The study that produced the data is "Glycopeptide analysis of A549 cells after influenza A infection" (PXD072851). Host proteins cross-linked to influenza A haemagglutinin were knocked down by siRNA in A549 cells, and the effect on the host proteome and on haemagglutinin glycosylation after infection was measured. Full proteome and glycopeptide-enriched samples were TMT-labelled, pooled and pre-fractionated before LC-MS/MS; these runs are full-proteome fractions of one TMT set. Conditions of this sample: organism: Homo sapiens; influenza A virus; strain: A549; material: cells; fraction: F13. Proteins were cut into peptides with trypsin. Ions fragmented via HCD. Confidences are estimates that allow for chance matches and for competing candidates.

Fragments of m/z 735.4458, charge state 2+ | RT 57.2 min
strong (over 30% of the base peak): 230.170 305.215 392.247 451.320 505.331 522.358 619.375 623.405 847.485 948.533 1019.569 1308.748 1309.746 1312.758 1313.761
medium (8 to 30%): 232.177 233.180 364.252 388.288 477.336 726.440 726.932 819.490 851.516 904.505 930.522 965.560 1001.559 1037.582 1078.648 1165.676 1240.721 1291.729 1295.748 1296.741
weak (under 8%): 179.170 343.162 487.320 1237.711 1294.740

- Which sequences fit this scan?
  (+304.21)-SLNDITAK(+304.21)
Estimated probability: 0.98

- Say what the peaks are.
  whole tag 305.215 | int. LND 343.162 | a1 364.252 | b1 392.247 | y1 451.320 | a2 477.336 | b2-H2O 487.320 | b2 505.331 | y2 522.358 | b3 619.375 | y3 623.405 | precursor-H2O++ 726.440 | precursor-NH3++ 726.932 | a5 819.490 | b5 847.485 | y5 851.516 | b6-H2O 930.522 | b6 948.533 | y6 965.560 | b7-H2O 1001.559 | b7 1019.569 | y7 1078.648

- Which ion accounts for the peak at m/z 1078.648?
  Identity of m/z 1078.648: y7 - the last 7 residues (LNDITAK), charge 1+.

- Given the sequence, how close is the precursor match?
  The theoretical m/z is 735.4446, which gives an error of +1.6 ppm.

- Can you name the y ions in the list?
  y1, y2, y3, y5, y6 and y7.